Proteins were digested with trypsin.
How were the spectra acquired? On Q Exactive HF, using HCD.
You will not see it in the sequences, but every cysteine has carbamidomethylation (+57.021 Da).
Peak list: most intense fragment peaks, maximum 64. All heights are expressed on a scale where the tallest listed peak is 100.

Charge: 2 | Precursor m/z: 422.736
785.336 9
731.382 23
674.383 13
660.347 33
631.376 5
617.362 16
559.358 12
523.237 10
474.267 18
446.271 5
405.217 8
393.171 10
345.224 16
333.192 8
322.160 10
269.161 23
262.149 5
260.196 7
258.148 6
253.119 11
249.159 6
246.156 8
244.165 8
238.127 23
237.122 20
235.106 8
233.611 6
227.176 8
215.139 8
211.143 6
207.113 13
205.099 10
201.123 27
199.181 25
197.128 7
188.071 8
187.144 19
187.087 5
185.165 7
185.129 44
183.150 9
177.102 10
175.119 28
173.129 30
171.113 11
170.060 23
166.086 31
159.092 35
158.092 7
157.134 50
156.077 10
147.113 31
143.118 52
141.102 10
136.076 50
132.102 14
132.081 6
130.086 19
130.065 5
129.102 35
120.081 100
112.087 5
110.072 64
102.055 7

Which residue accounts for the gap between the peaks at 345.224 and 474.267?
Peak-to-peak difference 129.043; matches glutamate (E), residue mass 129.043.

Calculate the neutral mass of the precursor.
Take the m/z, subtract 1.00728, multiply what remains by 2, and you get 843.457 Da.

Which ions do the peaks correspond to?
  102.055 immonium E
  112.087 immonium R-NH3
  157.134 a2
  158.092 y1-NH3
  159.092 immonium W
  175.119 y1
  185.129 b2
  322.160 y5-NH3²⁺
  345.224 y3
  474.267 y4
  660.347 y5
  731.382 y6

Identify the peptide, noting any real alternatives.
LAWEGLR
Reliability: high
Next best: -

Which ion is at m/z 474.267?
m/z 474.267 = y4; the last 4 residues (EGLR), charge 1+.

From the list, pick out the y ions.
y1, y3, y4, y5 and y6.

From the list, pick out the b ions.
b2.

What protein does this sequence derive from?
Cytosolic neutral trehalase (NTH1, P32356), residues 636 to 642.